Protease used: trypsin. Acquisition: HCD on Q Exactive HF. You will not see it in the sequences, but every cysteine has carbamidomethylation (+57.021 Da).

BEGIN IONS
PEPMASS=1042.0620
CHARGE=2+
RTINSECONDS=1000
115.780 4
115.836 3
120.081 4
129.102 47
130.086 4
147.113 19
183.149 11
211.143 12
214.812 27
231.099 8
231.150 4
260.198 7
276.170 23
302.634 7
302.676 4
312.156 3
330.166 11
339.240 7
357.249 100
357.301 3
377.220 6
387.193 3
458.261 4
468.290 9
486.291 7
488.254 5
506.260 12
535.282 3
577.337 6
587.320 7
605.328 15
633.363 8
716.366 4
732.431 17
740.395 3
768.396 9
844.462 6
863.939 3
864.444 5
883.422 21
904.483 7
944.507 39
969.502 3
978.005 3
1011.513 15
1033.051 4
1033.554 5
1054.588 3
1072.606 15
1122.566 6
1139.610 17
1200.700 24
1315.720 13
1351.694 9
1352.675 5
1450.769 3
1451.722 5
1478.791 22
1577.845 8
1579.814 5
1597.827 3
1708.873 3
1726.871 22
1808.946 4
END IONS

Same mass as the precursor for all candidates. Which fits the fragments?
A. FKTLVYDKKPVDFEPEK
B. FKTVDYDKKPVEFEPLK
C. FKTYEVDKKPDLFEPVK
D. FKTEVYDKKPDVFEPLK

(D)
Ion matches (b and y): 4 for A, 12 for B, 15 for C and 26 for D.

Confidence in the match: 99%
Interpreted peaks: 120.081 [imm F], 129.102 [y1-H2O], 130.086 [y1-NH3], 147.113 [y1], 183.149 [internal-PL-CO], 211.143 [internal-PL], 231.099 [internal-TE], 260.198 [y2], 276.170 [b2], 312.156 [internal-PDV], 330.166 [internal-TEV], 339.240 [y3-H2O], 357.249 [y3], 377.220 [b3], 458.261 [internal-KTEV], 486.291 [y4], 488.254 [b4-H2O], 506.260 [b4], 577.337 [a5], 587.320 [b5-H2O], 605.328 [b5], 633.363 [y5], 732.431 [y6], 740.395 [a6], 768.396 [b6], 863.939 [b14^2], 864.444 [b14^2+i], 883.422 [b7], 904.483 [y15^2], 944.507 [y8], 1011.513 [b8], 1033.051 [precursor-H2O^2], 1033.554 [precursor-NH3^2], 1054.588 [y9-H2O], 1072.606 [y9], 1139.610 [b9], 1200.700 [y10], 1315.720 [y11], 1351.694 [b11], 1450.769 [b12], 1478.791 [y12], 1577.845 [y13], 1579.814 [b13-H2O], 1597.827 [b13], 1708.873 [b14-H2O], 1726.871 [b14]